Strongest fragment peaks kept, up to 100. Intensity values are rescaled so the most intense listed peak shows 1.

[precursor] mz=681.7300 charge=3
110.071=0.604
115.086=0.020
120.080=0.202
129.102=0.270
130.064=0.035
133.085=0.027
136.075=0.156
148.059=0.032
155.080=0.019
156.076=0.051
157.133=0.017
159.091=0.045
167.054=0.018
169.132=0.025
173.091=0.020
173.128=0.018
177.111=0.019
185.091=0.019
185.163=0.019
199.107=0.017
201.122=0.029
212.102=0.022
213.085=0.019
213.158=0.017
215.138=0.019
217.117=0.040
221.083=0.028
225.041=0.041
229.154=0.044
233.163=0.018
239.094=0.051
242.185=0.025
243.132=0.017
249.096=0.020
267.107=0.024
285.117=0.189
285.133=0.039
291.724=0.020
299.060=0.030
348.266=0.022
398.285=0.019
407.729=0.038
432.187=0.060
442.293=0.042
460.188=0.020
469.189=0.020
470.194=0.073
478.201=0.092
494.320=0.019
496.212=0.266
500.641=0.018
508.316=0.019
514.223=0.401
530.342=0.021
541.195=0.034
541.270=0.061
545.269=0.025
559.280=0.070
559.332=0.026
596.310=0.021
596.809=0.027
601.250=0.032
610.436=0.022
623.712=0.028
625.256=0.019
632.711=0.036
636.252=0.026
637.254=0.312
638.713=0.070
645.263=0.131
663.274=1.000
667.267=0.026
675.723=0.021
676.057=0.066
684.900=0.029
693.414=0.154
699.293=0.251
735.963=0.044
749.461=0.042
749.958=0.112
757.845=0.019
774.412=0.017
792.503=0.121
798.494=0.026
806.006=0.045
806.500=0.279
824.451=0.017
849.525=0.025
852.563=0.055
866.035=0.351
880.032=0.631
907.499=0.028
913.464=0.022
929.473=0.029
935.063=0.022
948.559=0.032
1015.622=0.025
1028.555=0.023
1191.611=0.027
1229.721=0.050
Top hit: LKRIVIEYVDRIIFHE (prob. 99%)
Modifications: none
Calculated monoisotopic mass: 2042.1677 Da
Precursor mass error: +0.2 ppm
Share of listed intensity explained: 38%
Backbone bonds with an ion: 12 of 15
Protein: Complement factor I (CFI, P05156)
Residues: 404-419
Neutral mass: 2042.168 Da
Residues the ladder does not order: L1-K2, I4-V5, I6-E7
Peaks accounted for:
  148.059 y1
  285.117 y2
  432.187 y3
  545.269 y4
  407.729 y6++
  929.473 y7
  1028.555 y8
  1191.611 y9
  596.310 y9++
  242.185 b2
  398.285 b3
  610.436 b5
  852.563 b7
  1015.622 b8
  508.316 b8++
  1229.721 b10
  693.414 b11++
  749.958 b12++
  806.500 b13++
  880.032 b14++
  948.559 b15++
  267.107 y2-H2O
  684.900 b11-NH3++
  675.723 prec-H2O+++
  676.057 prec-NH3+++
  530.342 int(RIIF)
  110.071 H immonium
  120.080 F immonium
  136.075 Y immonium
  596.809 y9++ M+1

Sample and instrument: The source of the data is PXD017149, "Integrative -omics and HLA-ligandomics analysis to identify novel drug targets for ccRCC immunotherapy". This sample is of Homo sapiens origin. Experimental condition: material: tumor tissue; clinical group: clear cell renal cell carcinoma; extract: HLA class II peptides (Tü39 and L243 immunoprecipitation). No protease was used to prepare these peptides. Run on LTQ Orbitrap, fragmented with HCD.